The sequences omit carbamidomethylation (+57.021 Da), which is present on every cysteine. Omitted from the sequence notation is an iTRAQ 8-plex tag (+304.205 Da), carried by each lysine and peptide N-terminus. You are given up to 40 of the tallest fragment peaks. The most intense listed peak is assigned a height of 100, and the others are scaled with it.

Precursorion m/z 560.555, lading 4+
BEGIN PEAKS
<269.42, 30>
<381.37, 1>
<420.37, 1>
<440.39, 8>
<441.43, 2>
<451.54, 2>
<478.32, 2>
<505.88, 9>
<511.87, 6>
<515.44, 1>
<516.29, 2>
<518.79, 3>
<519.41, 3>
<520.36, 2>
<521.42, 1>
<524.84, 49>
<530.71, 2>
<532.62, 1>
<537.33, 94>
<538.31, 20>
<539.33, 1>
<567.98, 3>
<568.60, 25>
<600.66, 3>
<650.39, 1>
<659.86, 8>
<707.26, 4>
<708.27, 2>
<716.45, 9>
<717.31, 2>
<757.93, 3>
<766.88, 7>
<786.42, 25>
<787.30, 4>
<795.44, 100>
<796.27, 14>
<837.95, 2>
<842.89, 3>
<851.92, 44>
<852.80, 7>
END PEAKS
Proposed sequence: DN(+0.98)HLLGTFDLTGIPPAPR
Probability: 90%
Modified residues: deamidation on N2
Elemental formula: C94[13C]7H159N26[15N]O30
Theoretical neutral mass: 2238.1951 Da
Explained intensity: 70%
Backbone bonds with an ion: 8 of 17
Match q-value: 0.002
Protein match: Endoplasmic reticulum chaperone BiP (Hspa5, P06761)
Protein positions: 475-492
Order taken from the database: D1-G6, T7-F8, P15-R18
Peak annotations: y4 440.39; y5 +P 537.33; y5^2+ 269.42; y10^2+ 518.79; b6^2+ 478.32; b9^2+ +TFD 659.86; b10^2+ +L 716.45; b11^2+ +T 766.88; b12^2+ +G 795.44; b13^2+ +I 851.92; b11-H2O^2+ 757.93; b12-H2O^2+ 786.42; y4 isotope 441.43; y5 isotope 538.31

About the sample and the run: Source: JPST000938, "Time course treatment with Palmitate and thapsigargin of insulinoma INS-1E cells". Source organism: Rattus rattus. Sample details: material: INS-1E insulinoma cells; strain: INS-1E. Digestion protease: trypsin. Instrument: LTQ Orbitrap Velos (fragmentation by CID). The fragment scans are low resolution (about ±0.5 m/z).